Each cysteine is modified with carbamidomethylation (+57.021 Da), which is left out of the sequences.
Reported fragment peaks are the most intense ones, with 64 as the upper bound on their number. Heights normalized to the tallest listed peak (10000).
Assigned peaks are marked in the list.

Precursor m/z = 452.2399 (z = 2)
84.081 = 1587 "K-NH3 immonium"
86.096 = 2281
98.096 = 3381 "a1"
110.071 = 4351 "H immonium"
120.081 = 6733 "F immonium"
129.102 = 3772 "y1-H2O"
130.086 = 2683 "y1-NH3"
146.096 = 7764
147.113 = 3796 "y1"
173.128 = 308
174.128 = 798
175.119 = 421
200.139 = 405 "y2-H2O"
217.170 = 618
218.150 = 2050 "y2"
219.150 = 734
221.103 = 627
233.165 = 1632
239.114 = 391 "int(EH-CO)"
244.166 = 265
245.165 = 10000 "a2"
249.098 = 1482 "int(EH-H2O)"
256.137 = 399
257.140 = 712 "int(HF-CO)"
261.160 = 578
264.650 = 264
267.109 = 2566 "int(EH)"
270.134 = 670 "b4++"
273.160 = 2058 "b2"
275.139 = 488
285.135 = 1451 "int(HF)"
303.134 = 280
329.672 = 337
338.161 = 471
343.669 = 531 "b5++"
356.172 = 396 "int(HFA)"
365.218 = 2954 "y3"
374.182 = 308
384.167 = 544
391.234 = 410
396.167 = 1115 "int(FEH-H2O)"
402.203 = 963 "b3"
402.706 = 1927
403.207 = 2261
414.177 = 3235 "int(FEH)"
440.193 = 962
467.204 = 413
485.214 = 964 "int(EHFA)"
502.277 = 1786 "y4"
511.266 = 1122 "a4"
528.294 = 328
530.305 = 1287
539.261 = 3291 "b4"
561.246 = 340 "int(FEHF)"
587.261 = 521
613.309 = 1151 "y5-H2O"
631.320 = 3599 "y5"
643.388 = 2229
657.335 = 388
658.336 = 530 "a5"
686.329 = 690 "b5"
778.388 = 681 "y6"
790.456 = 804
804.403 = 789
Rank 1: [Delta:H(2)C(2)]-VFEHFAK, possible
Measured neutral mass: 902.465 Da

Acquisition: The sample comes from Prevotella intermedia ATCC 25611 = DSM 20706. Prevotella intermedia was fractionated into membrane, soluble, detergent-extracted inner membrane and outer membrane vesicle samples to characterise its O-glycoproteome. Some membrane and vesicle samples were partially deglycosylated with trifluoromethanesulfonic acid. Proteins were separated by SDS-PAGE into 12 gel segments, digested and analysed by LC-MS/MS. Experimental condition: strain: ATCC 25611. Protein cleavage by trypsin. These spectra were measured on Orbitrap Fusion Lumos.